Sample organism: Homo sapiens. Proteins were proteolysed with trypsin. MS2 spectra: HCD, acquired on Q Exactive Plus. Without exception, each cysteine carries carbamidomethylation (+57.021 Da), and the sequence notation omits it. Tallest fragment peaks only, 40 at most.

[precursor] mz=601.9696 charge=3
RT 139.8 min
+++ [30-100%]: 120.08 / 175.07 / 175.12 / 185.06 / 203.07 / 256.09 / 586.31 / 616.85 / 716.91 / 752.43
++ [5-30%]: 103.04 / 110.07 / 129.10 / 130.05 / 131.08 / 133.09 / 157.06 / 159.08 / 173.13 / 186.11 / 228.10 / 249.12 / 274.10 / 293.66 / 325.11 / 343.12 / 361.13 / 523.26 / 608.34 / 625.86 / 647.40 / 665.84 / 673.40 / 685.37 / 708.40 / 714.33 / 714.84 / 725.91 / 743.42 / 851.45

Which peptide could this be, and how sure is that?
DSASLPRKPS[Phospho]VPWQR, 99%

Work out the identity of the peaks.
y1 +R at 175.12; y4 +PWQ at 586.31; y4²⁺ at 293.66; y5 +V at 685.37; y10²⁺ at 665.84; b2 +DS at 203.07; b3 +A at 274.10; b4 +S at 361.13; y7-H3PO4 at 851.45; y10-H3PO4²⁺ at 616.85; y11-H3PO4²⁺ at 673.40; y12-H3PO4²⁺ at 716.91; y13-H3PO4²⁺ at 752.43; b2-H2O at 185.06; b3-H2O at 256.09; b4-H2O at 343.12; a2 at 175.07; int(SA-CO) at 131.08; int(SA) at 159.08

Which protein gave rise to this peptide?
RAS protein activator like-3 (RASAL3, Q86YV0), residues 856 to 870.

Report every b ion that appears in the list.
b2, b3 and b4.

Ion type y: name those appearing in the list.
y1, y4, y5 and y10.